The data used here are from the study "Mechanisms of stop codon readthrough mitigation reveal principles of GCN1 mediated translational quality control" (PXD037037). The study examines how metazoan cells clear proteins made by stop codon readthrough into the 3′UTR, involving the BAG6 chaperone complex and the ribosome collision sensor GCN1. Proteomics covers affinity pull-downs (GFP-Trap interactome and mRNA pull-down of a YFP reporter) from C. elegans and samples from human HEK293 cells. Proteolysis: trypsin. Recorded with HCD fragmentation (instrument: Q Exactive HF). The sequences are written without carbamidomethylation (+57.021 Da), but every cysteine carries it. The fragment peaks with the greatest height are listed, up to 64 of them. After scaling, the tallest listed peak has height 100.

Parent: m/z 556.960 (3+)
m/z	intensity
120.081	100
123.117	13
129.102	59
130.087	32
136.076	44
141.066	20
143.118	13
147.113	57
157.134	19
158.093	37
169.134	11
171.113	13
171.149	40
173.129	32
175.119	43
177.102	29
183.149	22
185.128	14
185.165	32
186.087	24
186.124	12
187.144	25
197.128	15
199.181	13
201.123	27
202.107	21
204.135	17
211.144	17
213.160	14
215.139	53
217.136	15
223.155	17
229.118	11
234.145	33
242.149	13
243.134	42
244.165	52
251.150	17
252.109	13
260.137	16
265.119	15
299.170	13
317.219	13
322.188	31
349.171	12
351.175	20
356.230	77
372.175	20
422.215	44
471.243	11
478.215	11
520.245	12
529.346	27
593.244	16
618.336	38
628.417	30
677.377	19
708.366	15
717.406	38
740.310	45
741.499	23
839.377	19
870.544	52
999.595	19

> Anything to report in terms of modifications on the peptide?
No reportable modification.

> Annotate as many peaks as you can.
| m/z | ion |
|---|---|
| 120.081 | imm F |
| 129.102 | y1-H2O |
| 147.113 | y1 |
| 740.310 | y6 |
| 422.215 | b4 |
| 618.336 | b6 |
| 717.406 | b7 |
| 234.145 | y2 |
| 130.087 | y1-NH3 |
| 351.175 | b3 |
| 839.377 | y7 |
| 593.244 | y5 |
| 260.137 | b5++ |
| 252.109 | b2 |
| 349.171 | y3 |
| 478.215 | y4 |

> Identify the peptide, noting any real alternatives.
1. HNVAPVVLVFDEDSK - 0.99

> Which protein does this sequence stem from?
Probable exosome complex exonuclease RRP44 (dis-3, Q17632, Caenorhabditis elegans), residues 172 to 186.

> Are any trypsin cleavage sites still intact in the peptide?
No.